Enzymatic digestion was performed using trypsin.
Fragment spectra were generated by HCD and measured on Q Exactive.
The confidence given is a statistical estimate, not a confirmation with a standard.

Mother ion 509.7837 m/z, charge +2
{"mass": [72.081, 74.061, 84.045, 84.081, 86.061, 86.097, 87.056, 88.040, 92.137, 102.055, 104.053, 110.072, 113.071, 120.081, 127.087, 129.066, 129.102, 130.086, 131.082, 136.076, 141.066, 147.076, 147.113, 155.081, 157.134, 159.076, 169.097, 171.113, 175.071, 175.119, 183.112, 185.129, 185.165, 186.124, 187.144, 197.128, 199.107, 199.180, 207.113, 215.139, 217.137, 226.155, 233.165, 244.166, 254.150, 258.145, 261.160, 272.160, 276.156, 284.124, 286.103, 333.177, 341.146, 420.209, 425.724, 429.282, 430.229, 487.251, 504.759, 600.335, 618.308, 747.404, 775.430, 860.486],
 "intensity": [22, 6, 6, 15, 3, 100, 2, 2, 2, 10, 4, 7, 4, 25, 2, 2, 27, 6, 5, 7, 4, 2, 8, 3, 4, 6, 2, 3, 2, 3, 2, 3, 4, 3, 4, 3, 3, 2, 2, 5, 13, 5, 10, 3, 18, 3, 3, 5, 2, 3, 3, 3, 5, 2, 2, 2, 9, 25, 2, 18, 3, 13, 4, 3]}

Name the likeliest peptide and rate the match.
GTLFIGPGEK
How sure: 0.99
Competing matches: n/a

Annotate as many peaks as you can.
imm(T) (74.061), imm(E-H2O) (84.045), imm(K-NH3) (84.081), imm(L/I) (86.097), imm(E) (102.055), imm(F) (120.081), GP-CO internal (127.087), y1-H2O (129.102), y1-NH3 (130.086), a2 (131.082), b2-H2O (141.066), y1 (147.113), GP internal (155.081), b2 (159.076), IG internal (171.113), TL-CO internal (187.144), TL-H2O internal (197.128), TL internal (215.139), LF-CO internal (233.165), a3 (244.166), b3-H2O (254.150), y2-H2O (258.145), LF internal (261.160), b3 (272.160), y2 (276.156), PGE internal (284.124), y3 (333.177), GPGE internal (341.146), y4 (430.229), y5 (487.251), y6 (600.335), y7 (747.404), y8 (860.486)